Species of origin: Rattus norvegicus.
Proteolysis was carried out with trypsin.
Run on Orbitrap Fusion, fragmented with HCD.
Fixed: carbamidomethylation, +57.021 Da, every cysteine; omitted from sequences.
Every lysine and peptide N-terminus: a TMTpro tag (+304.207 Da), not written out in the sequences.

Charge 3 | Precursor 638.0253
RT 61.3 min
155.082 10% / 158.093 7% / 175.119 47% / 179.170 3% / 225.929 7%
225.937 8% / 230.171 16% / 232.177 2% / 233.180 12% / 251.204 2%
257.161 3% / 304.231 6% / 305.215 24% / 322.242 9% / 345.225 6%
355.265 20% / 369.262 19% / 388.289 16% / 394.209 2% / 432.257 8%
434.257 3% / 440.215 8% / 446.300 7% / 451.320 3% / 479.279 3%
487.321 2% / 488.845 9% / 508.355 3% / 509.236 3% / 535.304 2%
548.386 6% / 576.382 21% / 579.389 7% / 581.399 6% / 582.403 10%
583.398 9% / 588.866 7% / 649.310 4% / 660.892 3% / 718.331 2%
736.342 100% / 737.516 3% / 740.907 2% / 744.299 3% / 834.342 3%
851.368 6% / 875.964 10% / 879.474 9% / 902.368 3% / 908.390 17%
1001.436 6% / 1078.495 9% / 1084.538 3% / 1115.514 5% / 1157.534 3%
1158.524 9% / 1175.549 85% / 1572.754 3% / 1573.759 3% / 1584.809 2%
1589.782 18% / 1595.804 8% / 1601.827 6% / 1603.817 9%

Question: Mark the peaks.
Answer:
mz,ion
155.082,internal-PG
158.093,y1-NH3
175.119,y1
257.161,y2-NH3
305.215,cleaved tag
345.225,y3
369.262,b1^2
432.257,y4
440.215,internal-PGIGD
446.300,b3^2
588.866,b6^2
649.310,y6
660.892,b8^2
718.331,y7-H2O
736.342,y7
737.516,b1
740.907,b9^2
834.342,y8-NH3
851.368,y8
908.390,y9
1078.495,y11
1157.534,y12-H2O
1158.524,y12-NH3
1175.549,y12

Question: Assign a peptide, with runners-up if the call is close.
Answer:
#1 KPGIGDSGCSAVR (very strong)

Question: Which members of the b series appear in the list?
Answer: b1, b3, b6, b8 and b9.

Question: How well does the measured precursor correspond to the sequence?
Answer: Theoretical m/z = 638.0237, thus error = +2.5 ppm.